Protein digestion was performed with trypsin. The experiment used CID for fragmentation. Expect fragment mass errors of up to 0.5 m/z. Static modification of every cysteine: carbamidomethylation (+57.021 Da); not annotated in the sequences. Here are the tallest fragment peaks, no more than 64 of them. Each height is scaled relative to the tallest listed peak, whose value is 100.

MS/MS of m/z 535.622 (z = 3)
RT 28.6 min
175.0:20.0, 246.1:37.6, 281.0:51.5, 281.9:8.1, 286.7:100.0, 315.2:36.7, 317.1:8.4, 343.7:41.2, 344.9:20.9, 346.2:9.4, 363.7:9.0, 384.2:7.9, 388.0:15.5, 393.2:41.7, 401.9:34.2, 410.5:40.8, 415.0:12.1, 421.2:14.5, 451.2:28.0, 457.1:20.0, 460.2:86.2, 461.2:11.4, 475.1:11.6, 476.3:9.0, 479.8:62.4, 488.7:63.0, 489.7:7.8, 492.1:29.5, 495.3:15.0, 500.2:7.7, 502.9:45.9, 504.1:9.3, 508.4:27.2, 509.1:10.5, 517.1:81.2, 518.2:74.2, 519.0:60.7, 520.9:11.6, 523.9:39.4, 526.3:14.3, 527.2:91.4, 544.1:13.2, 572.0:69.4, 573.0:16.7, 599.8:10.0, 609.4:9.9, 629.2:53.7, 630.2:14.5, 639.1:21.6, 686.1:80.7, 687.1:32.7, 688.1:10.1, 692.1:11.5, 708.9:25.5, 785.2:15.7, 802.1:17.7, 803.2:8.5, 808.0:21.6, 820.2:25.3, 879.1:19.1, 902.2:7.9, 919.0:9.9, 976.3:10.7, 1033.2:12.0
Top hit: ELIHQAQVGGPSAAAR (99%)
Molecular formula: C68H113N23O22
Calculated mass: 1603.8431 Da
Matched intensity: 54%
Bond coverage: 10 of 15
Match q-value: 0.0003
Measured neutral mass: 1603.844 Da
Annotated peaks: 175.0 is y1 | 246.1 is y2 | 286.7 is y6^2+ | 315.2 is y7^2+ | 317.1 is y3 | 343.7 is y8^2+ | 384.2 is y9-18^2+ | 388.0 is y4 | 393.2 is y9^2+ | 410.5 is b7^2+ | 451.2 is b8-18^2+ | 457.1 is y10^2+ or y5-18 | 460.2 is b8^2+ | 475.1 is y5 | 488.7 is b9^2+ | 517.1 is b10^2+ | 572.0 is y6 | 573.0 is y6 13C | 609.4 is b12^2+ | 629.2 is y7 | 630.2 is y7 13C | 686.1 is y8 | 687.1 is y8 13C | 692.1 is b6 | 785.2 is y9 | 820.2 is b7 | 902.2 is b8-17 | 976.3 is b9 | 1033.2 is b10